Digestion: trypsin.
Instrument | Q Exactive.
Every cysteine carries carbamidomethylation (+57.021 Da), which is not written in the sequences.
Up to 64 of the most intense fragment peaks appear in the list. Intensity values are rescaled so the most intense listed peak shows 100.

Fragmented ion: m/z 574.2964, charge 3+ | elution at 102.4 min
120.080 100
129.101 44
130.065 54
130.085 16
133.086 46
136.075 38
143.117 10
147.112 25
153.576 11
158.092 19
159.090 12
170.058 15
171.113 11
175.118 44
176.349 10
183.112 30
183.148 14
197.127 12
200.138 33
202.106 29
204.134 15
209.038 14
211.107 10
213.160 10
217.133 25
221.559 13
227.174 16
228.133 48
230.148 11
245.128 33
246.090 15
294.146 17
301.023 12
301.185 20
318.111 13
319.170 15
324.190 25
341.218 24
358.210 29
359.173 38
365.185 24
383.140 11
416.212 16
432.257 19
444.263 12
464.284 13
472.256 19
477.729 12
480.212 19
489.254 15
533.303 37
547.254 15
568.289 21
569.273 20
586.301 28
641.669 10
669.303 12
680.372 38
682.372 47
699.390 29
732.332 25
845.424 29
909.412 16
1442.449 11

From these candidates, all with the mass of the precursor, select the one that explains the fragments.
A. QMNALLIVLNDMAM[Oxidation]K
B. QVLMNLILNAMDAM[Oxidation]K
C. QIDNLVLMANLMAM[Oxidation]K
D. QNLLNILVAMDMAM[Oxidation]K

Choice B (QVLMNLILNAMDAM[Oxidation]K).

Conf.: 99%
Marked peaks:
129.10,y1-H2O
130.09,y1-NH3
147.11,y1
200.14,a2
211.11,b2-NH3
228.13,b2
230.15,y2-CH4SO
294.15,y2
301.19,y3-CH4SO
318.11,AMD internal
324.19,b3-NH3
341.22,b3
359.17,LMN internal
365.19,y3
416.21,y4-CH4SO
444.26,a4
472.26,b4
480.21,y4
547.25,y5-CH4SO
568.29,y10^2+
569.27,b5-NH3
586.30,b5
699.39,b6
732.33,y7-CH4SO
909.41,y8